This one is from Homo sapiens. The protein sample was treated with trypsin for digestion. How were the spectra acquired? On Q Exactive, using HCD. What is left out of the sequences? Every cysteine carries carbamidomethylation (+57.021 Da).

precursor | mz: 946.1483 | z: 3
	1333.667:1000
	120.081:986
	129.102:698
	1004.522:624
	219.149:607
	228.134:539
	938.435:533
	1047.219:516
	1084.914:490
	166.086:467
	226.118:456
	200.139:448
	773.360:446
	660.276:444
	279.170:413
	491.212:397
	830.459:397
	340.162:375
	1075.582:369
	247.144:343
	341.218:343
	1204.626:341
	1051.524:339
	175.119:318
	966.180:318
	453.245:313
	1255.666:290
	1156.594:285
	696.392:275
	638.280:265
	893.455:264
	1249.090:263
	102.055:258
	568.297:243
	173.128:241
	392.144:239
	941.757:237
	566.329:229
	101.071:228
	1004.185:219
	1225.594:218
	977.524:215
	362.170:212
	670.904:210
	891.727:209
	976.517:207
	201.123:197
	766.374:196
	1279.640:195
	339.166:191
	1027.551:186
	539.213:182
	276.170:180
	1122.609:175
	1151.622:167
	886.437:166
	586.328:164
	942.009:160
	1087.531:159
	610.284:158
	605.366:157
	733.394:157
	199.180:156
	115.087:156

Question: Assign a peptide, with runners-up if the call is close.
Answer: VFDEFKPLVEEPQNLIKQNCELF
Confidence: firm, 99%

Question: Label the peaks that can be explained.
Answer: [(101.071, "Q immonium"), (102.055, "E immonium"), (120.081, "F immonium"), (166.086, "y1"), (219.149, "a2"), (247.144, "b2"), (279.170, "y2"), (340.162, "PQN internal"), (341.218, "NLI internal"), (362.170, "b3"), (392.144, "FDE internal"), (453.245, "PQNL internal"), (491.212, "b4"), (539.213, "FDEF internal"), (566.329, "PQNLI internal"), (568.297, "PLVEE internal"), (610.284, "a5"), (638.280, "b5"), (766.374, "b6"), (893.455, "b15++"), (938.435, "y7"), (976.517, "b8"), (977.524, "b8 isotope"), (1051.524, "y8"), (1075.582, "b9"), (1204.626, "b10"), (1279.640, "b21++"), (1333.667, "b11")]

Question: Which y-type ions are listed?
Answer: y1, y2, y7 and y8.

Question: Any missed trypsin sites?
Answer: 1 skipped, after K17.

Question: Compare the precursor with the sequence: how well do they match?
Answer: Compared with the calculated m/z (946.1457), the error amounts to +2.7 ppm.

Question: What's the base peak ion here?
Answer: The signal at m/z 1333.667 corresponds to b11, namely the first 11 residues (VFDEFKPLVEE), charge 1+.